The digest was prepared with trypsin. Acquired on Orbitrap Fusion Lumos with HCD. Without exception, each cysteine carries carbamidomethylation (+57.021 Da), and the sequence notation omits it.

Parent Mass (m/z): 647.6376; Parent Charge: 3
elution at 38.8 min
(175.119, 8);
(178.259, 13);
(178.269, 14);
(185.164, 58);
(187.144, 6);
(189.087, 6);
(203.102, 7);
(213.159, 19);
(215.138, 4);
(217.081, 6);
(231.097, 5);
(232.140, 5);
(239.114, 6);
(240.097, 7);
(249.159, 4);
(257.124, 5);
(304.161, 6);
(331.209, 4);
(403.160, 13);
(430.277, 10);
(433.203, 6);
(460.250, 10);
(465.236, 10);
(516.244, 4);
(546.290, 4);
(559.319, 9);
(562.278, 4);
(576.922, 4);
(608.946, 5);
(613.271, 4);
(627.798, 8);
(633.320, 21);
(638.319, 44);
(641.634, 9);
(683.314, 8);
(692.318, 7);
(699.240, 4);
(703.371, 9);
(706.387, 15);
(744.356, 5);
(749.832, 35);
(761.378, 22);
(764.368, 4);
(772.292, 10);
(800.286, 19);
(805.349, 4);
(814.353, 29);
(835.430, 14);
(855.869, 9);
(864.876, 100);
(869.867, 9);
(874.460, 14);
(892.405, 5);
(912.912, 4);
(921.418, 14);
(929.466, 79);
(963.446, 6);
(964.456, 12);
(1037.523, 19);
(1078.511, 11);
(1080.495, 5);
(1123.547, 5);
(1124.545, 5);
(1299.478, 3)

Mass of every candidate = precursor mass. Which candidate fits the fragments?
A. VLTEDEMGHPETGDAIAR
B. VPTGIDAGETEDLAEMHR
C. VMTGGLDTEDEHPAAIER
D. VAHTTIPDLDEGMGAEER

A, peptide VLTEDEMGHPETGDAIAR. Totals of matched b and y ions: 14 for A, 2 for B, 4 for C and 5 for D.

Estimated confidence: confident, 99%
Peak assignments:
* 864.876 = y16^2
* 929.466 = y9
* 185.164 = a2
* 749.832 = y14^2
* 814.353 = y15^2
* 213.159 = b2
* 921.418 = y17^2
* 430.277 = y4
* 465.236 = y9^2
* 703.371 = y7
* 641.634 = prec-H2O^3
* 855.869 = y16-H2O^2
* 627.798 = y12^2
* 683.314 = y13-H2O^2
* 175.119 = y1
* 692.318 = y13^2
* 203.102 = int TE-CO
* 187.144 = int LT-CO
* 1124.545 = y11 M+1
* 1123.547 = y11
* 231.097 = int TE
* 805.349 = y15-H2O^2
* 215.138 = int LT
* 562.278 = y11^2
* 912.912 = y17-NH3^2
* 576.922 = y16^3